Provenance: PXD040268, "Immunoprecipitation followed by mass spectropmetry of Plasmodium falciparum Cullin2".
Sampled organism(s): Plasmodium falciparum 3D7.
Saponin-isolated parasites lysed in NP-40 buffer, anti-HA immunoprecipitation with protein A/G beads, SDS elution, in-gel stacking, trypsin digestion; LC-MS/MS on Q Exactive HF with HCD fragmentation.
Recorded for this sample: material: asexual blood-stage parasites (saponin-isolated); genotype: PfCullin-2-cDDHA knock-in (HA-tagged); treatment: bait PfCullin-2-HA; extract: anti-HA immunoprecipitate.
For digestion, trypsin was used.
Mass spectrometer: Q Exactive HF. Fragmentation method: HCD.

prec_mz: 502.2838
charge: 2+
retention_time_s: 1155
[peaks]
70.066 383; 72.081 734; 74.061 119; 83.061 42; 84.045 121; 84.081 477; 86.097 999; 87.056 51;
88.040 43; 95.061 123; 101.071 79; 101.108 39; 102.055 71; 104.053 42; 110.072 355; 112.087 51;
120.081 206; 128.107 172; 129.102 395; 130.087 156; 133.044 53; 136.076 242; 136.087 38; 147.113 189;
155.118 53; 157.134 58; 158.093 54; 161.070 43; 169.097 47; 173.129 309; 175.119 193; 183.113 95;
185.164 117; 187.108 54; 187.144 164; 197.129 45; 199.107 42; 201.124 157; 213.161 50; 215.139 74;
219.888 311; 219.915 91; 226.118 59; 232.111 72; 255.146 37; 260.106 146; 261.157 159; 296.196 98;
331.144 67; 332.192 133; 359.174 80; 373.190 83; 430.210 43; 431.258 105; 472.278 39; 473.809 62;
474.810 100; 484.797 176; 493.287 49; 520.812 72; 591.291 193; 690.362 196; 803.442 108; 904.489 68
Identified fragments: y1 147.113; y2 261.157; y3 332.192; y4 431.258; y5 591.291; y6 690.362; y7 803.442; y8 904.489; b2 201.124; y1-H2O 129.102; y1-NH3 130.087; b2-H2O 183.113; b3-H2O 296.196; a2 173.129; prec-H2O(2+) 493.287; internal IV-CO 185.164; internal TI-CO 187.144; internal TI-H2O 197.129; internal IV 213.161; internal TI 215.139; internal VC(+57.02)-CO 232.111; internal VC(+57.02) 260.106; internal C(+57.02)VA 331.144; internal VC(+57.02)V 359.174; internal IVC(+57.02) 373.190; internal VC(+57.02)VA 430.210; immonium V 72.081; immonium T 74.061; immonium K-NH3 84.081; immonium L/I 86.097; immonium N 87.056; immonium K 101.108; immonium C(cam) 133.044
Shortlist:
  VTIVC(+57.02)VANK (high, 99%)
Formula: C43H78N12O13S
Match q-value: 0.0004
Peptide ends: one end was not made by the enzyme
Order taken from the database: none